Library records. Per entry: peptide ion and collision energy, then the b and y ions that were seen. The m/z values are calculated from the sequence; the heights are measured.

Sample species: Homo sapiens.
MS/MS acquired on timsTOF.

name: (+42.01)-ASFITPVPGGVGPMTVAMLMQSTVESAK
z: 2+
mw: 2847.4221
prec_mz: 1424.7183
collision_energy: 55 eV
msms:
- [348.155, 999, "b3"]
- [461.239, 389, "b4"]
- [562.287, 368, "b5"]
- [721.373, 437, "y7"]
- [758.408, 381, "b7"]
- [849.431, 520, "y8"]
- [855.461, 812, "b8"]
- [912.483, 340, "b9"]
- [969.504, 333, "b10"]
- [1295.633, 340, "y12"]

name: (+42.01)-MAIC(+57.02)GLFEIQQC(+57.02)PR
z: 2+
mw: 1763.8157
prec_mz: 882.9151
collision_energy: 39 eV
msms:
- [688.316, 721, "b6"]
- [688.320, 436, "y5"]
- [835.384, 999, "b7"]
- [930.446, 376, "y7"]
- [1077.511, 548, "b9"]
- [1077.515, 488, "y8"]

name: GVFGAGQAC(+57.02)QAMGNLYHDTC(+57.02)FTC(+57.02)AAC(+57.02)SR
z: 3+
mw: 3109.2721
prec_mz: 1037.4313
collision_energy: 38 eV
msms:
- [304.166, 432, "b3"]
- [432.224, 396, "b5"]
- [489.246, 702, "b6"]
- [617.304, 873, "b7"]
- [688.341, 810, "b8"]
- [825.334, 513, "y7"]
- [848.372, 450, "b9"]
- [939.406, 504, "b18++"]
- [966.893, 981, "y16++"]
- [976.431, 234, "b10"]
- [989.930, 819, "b19++"]
- [1032.413, 882, "y17++"]
- [1047.468, 594, "b11"]
- [1067.932, 999, "y18++"]
- [1131.961, 711, "y19++"]
- [1132.433, 909, "y9"]
- [1211.976, 792, "y20++"]
- [1233.481, 468, "y10"]
- [1235.530, 450, "b13"]
- [1247.495, 810, "y21++"]
- [1375.553, 630, "y24++"]
- [1477.598, 999, "y26++"]

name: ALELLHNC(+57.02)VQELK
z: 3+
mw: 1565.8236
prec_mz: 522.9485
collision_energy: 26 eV
msms:
- [260.197, 177, "y2"]
- [308.687, 593, "y5++"]
- [314.171, 350, "b3"]
- [389.239, 508, "y3"]
- [476.239, 426, "b8++"]
- [514.253, 354, "y8++"]
- [517.298, 341, "y4"]
- [570.795, 350, "y9++"]
- [616.366, 170, "y5"]
- [627.337, 449, "y10++"]
- [677.398, 311, "b6"]
- [691.858, 999, "y11++"]
- [748.401, 256, "y12++"]
- [776.397, 390, "y6"]
- [791.441, 170, "b7"]
- [890.440, 321, "y7"]
- [951.472, 210, "b8"]
- [1027.499, 128, "y8"]
- [1050.540, 151, "b9"]

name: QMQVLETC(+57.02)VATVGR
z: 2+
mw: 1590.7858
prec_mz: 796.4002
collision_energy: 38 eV
msms:
- [232.140, 285, "y2"]
- [260.106, 750, "b2"]
- [331.209, 296, "y3"]
- [388.165, 245, "b3"]
- [432.257, 282, "y4"]
- [487.233, 743, "b4"]
- [503.294, 267, "y5"]
- [600.317, 183, "b5"]
- [602.362, 607, "y6"]
- [729.360, 545, "b6"]
- [762.393, 161, "y7"]
- [830.408, 227, "b7"]
- [863.440, 391, "y8"]
- [992.483, 999, "y9"]
- [1105.567, 472, "y10"]
- [1204.635, 161, "y11"]
- [1261.592, 99, "b11"]
- [1332.694, 190, "y12"]

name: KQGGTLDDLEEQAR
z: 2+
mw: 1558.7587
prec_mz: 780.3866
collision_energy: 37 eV
msms:
- [371.204, 571, "b4"]
- [374.215, 673, "y3"]
- [472.251, 612, "b5"]
- [503.257, 357, "y4"]
- [585.336, 510, "b6"]
- [632.300, 377, "y5"]
- [745.384, 662, "y6"]
- [815.389, 999, "b8"]
- [860.411, 449, "y7"]
- [975.438, 479, "y8"]
- [1088.522, 469, "y9"]
- [1303.612, 428, "y12"]
- [1431.671, 500, "y13"]

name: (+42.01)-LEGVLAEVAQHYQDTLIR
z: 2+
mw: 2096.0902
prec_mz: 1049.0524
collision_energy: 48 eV
msms:
- [288.203, 673, "y2"]
- [342.166, 608, "b3"]
- [441.234, 879, "b4"]
- [502.335, 402, "y4"]
- [554.318, 869, "b5"]
- [617.362, 500, "y5"]
- [625.356, 760, "b6"]
- [745.420, 423, "y6"]
- [754.398, 999, "b7"]
- [853.467, 630, "b8"]
- [908.484, 652, "y7"]
- [924.504, 608, "b9"]
- [1045.542, 337, "y8"]
- [1173.601, 771, "y9"]
- [1244.638, 521, "y10"]
- [1343.707, 380, "y11"]

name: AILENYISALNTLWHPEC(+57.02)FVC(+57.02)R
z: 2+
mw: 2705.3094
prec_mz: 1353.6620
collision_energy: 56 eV
msms:
- [817.445, 358, "b7"]
- [904.477, 999, "b8"]
- [967.412, 291, "y7"]
- [975.515, 558, "b9"]
- [1104.471, 708, "y8"]

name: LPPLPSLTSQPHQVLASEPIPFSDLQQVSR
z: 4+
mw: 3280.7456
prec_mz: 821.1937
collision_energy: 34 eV
msms:
- [361.219, 307, "y3"]
- [421.281, 101, "b4"]
- [489.278, 307, "y4"]
- [540.278, 280, "y9++"]
- [588.804, 999, "y10++"]
- [617.337, 105, "y5"]
- [730.421, 108, "y6"]
- [758.394, 622, "y13++"]
- [845.448, 217, "y7"]
- [932.480, 189, "y8"]
- [948.515, 506, "b18++"]
- [1053.583, 643, "b20++"]
- [1079.548, 150, "y9"]
- [1176.601, 304, "y10"]
- [1276.673, 196, "b24++"]
- [1386.738, 217, "y12"]

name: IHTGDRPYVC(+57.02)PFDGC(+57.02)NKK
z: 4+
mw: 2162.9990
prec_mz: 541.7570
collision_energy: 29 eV
msms:
- [275.208, 999, "y2"]
- [483.229, 681, "y8++"]
- [520.270, 469, "b9++"]
- [600.285, 711, "b10++"]
- [606.303, 666, "y5"]
- [721.330, 553, "y6"]
- [722.346, 681, "b12++"]
- [940.464, 394, "b8"]
- [965.451, 484, "y8"]

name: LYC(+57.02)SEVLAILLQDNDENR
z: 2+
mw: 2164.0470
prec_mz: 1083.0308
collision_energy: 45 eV
msms:
- [277.155, 437, "b2"]
- [437.185, 323, "b3"]
- [524.217, 329, "b4"]
- [533.231, 419, "y4"]
- [647.274, 544, "y5"]
- [653.260, 323, "b5"]
- [752.328, 353, "b6"]
- [762.301, 999, "y6"]
- [865.412, 287, "b7"]
- [890.360, 443, "y7"]
- [936.450, 317, "b8"]
- [1003.444, 449, "y8"]
- [1049.534, 287, "b9"]
- [1116.528, 766, "y9"]
- [1162.618, 455, "b10"]
- [1229.612, 347, "y10"]
- [1275.702, 233, "b11"]
- [1300.649, 407, "y11"]
- [1403.760, 311, "b12"]
- [1413.733, 275, "y12"]

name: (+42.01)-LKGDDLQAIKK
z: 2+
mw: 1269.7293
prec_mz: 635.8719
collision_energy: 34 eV
msms:
- [275.208, 999, "y2"]
- [341.218, 244, "b3"]
- [388.292, 118, "y3"]
- [456.245, 319, "b4"]
- [459.329, 362, "y4"]
- [587.388, 342, "y5"]
- [684.356, 476, "b6"]
- [700.472, 468, "y6"]
- [812.415, 448, "b7"]
- [815.499, 256, "y7"]
- [883.452, 236, "b8"]
- [930.525, 216, "y8"]
- [987.547, 456, "y9"]
- [996.536, 197, "b9"]
- [1115.642, 271, "y10"]

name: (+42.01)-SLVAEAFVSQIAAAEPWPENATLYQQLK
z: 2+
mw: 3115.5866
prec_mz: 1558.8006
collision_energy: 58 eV
msms:
- [342.202, 284, "b3"]
- [388.255, 430, "y3"]
- [516.314, 506, "y4"]
- [542.282, 389, "b5"]
- [613.319, 389, "b6"]
- [679.377, 465, "y5"]
- [760.388, 284, "b7"]
- [792.461, 375, "y6"]
- [859.456, 999, "b8"]
- [946.488, 319, "b9"]
- [1074.547, 437, "b10"]
- [1078.589, 264, "y9"]
- [1187.631, 416, "b11"]
- [1258.668, 257, "b12"]
- [1304.684, 500, "y11"]
- [1329.705, 479, "b13"]
- [1400.742, 194, "b14"]
- [1529.785, 229, "b15"]
- [1587.817, 603, "y13"]

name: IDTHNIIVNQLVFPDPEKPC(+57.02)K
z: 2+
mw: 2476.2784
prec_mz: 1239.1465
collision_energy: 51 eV
msms:
- [404.196, 565, "y3"]
- [532.291, 836, "y4"]
- [581.268, 358, "b5"]
- [694.352, 749, "b6"]
- [758.387, 879, "y6"]
- [807.436, 413, "b7"]
- [970.466, 706, "y8"]
- [1117.535, 467, "y9"]
- [1148.606, 739, "b10"]
- [1329.687, 999, "y11"]
- [1360.758, 402, "b12"]